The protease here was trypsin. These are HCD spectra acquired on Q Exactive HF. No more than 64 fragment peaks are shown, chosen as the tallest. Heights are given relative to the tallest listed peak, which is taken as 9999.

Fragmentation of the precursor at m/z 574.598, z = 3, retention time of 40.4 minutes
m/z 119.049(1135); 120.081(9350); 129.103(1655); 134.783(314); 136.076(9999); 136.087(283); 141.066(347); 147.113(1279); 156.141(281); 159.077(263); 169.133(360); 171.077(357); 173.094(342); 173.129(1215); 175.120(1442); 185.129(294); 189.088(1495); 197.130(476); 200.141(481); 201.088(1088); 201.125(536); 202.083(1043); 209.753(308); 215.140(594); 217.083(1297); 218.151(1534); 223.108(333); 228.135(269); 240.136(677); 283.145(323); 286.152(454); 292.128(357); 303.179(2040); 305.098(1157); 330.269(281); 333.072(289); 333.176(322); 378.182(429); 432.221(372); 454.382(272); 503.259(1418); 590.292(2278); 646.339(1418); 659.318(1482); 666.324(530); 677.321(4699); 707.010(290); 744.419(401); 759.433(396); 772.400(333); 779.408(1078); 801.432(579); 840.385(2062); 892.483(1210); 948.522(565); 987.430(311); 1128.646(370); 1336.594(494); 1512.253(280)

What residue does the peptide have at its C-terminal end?
R = arginine.

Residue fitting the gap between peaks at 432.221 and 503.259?
Delta = 71.038; match: alanine (A) (residue mass 71.037).

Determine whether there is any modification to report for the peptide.
None to report.

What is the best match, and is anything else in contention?
SEINSGFFYSSAEQR (confident)

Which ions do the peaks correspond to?
120.081 -> immonium F, 136.076 -> immonium Y, 141.066 -> internal-SA-H2O, 159.077 -> internal-SA, 173.094 -> internal-AE-CO, 175.120 -> y1, 189.088 -> a2, 200.141 -> internal-IN-CO, 201.088 -> internal-AE, 202.083 -> internal-NS, 217.083 -> b2, 228.135 -> internal-IN, 286.152 -> y2-NH3, 292.128 -> internal-SGF, 303.179 -> y2, 432.221 -> y3, 503.259 -> y4, 590.292 -> y5, 659.318 -> y6-H2O, 677.321 -> y6, 840.385 -> y7

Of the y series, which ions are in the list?
y1, y2, y3, y4, y5, y6 and y7.